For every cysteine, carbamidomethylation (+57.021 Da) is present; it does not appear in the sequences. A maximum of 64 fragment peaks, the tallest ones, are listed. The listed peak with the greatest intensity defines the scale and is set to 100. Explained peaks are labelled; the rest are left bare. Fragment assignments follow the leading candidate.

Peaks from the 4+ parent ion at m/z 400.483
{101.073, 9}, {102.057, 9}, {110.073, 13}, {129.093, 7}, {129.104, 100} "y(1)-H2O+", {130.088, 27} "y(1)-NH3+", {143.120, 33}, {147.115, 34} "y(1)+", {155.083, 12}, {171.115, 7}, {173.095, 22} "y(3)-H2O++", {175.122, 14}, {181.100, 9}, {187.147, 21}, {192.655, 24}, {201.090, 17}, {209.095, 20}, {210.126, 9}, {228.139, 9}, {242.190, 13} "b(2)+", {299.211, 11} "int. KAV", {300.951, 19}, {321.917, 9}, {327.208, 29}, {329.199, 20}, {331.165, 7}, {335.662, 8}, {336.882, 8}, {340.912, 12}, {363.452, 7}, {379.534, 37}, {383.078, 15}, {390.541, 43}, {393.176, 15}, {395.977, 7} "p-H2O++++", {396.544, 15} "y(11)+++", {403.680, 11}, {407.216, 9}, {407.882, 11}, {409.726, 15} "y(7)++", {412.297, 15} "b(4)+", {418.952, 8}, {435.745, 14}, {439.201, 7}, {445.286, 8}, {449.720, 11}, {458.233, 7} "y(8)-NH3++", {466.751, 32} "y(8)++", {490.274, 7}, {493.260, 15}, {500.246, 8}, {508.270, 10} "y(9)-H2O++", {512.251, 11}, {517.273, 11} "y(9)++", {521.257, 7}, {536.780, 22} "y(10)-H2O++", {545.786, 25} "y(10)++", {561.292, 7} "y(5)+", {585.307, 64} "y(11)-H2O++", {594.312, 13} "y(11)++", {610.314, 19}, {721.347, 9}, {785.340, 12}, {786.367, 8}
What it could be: {"LKAVPGTNTRPTTDK": "fairly confident, 85%", "IKAVPGTNTRPTTDK": "doubtful, 15%"}
Mods: none; Matched intensity: 42%; Bond coverage: 8 of 14; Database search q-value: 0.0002; Measured neutral mass: 1597.903 Da; Order taken from the database: L1-K2, A3-V4, T9-R10, P11-D14

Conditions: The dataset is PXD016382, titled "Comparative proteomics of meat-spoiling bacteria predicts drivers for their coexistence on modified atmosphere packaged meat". The enzyme used for digestion was trypsin. Acquisition details: instrument Q Exactive HF-X, fragmentation HCD.